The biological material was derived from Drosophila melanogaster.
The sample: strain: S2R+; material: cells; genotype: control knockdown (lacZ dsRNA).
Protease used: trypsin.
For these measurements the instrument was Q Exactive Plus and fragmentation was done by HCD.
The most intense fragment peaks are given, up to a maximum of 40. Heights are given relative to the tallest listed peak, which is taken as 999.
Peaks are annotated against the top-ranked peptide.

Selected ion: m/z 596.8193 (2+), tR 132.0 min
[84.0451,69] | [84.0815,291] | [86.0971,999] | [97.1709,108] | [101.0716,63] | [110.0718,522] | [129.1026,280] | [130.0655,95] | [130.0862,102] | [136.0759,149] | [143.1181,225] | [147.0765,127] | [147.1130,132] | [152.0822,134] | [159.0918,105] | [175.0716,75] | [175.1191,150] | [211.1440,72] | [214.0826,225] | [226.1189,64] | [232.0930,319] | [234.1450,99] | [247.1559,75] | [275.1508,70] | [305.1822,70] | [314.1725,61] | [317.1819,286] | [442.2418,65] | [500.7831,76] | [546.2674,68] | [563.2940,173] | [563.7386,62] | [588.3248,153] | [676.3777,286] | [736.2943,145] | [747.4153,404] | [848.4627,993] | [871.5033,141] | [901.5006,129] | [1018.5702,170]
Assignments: 86.0971 immonium L/I | 147.0765 a2 | 159.0918 immonium W | 175.0716 b2 | 175.1191 y1 | 214.0826 b3-H2O | 232.0930 b3 | 500.7831 y9-H2O(2+) | 546.2674 y4-NH3 | 563.2940 y4 | 676.3777 y5 | 747.4153 y6 | 848.4627 y7 | 1018.5702 y9
Shortlist:
1. SSGITAIW[Dioxidation]VAR (confidence 0.85)
Modified residues: dioxidation on W8 | Calculated monoisotopic mass: 1191.6248 Da | Mass error: -0.6 ppm | Bond coverage: 7 of 10 | Protein's organism: Drosophila melanogaster | Neutral mass: 1191.624 Da